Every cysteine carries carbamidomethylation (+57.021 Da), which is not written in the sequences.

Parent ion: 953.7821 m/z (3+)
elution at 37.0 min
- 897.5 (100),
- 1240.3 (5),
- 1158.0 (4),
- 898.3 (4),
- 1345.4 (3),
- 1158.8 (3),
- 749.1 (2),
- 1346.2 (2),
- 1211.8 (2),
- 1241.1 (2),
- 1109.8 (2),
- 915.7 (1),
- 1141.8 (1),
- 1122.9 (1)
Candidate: AVPLGGFCDIAGMTPVEELDPDERDR (tentative)
What each peak is:
y24(3+): 897.5
y22(2+): 1240.3
y24(2+): 1345.4

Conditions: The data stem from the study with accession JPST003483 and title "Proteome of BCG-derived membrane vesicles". The sample was obtained from Mycobacterium tuberculosis variant bovis BCG. Experimental condition: strain: BCG; material: membrane vesicles; extract: SDS-PAGE in-gel tryptic digest. Cleaved with trypsin. The experiment used LTQ Orbitrap Velos Pro as its mass spectrometer. The fragment scans are low resolution (about ±0.5 m/z).